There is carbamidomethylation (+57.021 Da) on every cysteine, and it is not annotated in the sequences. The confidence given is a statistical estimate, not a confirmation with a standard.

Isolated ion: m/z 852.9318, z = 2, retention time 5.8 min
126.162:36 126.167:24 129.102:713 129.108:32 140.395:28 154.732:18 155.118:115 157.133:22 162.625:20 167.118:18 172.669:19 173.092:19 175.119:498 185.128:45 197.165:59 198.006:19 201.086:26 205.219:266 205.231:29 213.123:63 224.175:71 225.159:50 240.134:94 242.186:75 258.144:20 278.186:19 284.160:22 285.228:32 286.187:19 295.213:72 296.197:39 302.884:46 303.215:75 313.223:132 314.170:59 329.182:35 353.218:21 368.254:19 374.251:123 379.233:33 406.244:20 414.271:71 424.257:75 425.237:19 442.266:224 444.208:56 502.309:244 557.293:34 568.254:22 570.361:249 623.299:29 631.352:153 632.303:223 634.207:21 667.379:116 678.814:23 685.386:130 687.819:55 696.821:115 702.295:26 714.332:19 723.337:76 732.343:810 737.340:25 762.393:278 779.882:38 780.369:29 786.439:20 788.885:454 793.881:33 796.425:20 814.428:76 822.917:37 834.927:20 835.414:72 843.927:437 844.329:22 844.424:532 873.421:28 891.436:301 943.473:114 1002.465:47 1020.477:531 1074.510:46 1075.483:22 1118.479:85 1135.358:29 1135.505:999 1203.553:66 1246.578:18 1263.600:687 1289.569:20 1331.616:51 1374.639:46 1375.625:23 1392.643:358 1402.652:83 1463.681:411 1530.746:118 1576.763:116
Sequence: KLAEKDEEMEQAKR (near certain, 99%)
PTMs: none; Monoisotopic mass: 1703.8512 Da; Explained intensity: 83%; Observed mass: 1703.849 Da
Identified fragments: 1135.505 [y(9)], 732.343 [y(12)^2], 1263.600 [y(10)], 844.424 [parent-NH3^2], 1020.477 [y(8)], 175.119 [y(1)], 788.885 [y(13)^2], 843.927 [parent-H2O^2], 1463.681 [y(12)], 1392.643 [y(11)], 891.436 [y(7)], 762.393 [y(6)], 570.361 [b(5)], 502.309 [y(4)], 442.266 [b(4)], 632.303 [y(10)^2], 631.352 [y(5)], 313.223 [b(3)], 685.386 [b(6)], 374.251 [y(3)], 1530.746 [b(13)], 667.379 [b(6)-H2O], 1576.763 [y(13)], 696.821 [y(11)^2], 943.473 [b(8)], 240.134 [int. EK-H2O], 1118.479 [y(9)-NH3], 1402.652 [b(12)], 723.337 [y(12)-H2O^2], 814.428 [b(7)], 424.257 [b(4)-H2O], 303.215 [y(2)], 242.186 [b(2)], 295.213 [b(3)-H2O], 414.271 [a(4)], 224.175 [b(2)-H2O], 1203.553 [b(10)], 314.170 [int. LAE], 444.208 [int. AEKD], 687.819 [y(11)-H2O^2], 1331.616 [b(11)], 225.159 [b(2)-NH3], 1002.465 [y(8)-H2O], 1074.510 [b(9)], 1374.639 [y(11)-H2O], 185.128 [int. LA], 296.197 [b(3)-NH3], 779.882 [y(13)-H2O^2], 329.182 [int. AEK], 285.228 [a(3)], 623.299 [y(10)-H2O^2], 780.369 [y(13)-NH3^2], 873.421 [y(7)-H2O], 201.086 [int. AE], 1375.625 [y(11)-NH3], 157.133 [int. LA-CO], 568.254 [y(9)^2], 258.144 [int. EK], 796.425 [b(7)-H2O], 786.439 [a(7)], 425.237 [b(4)-NH3], 286.187 [y(2)-NH3], 173.092 [int. AE-CO], 1246.578 [y(10)-NH3]

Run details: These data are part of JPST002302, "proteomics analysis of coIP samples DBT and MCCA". Source species: Mus musculus. Sample conditions: treatment: IgG control pull-down. The enzyme used for digestion was trypsin. Fragmentation by HCD; spectra measured on Q Exactive.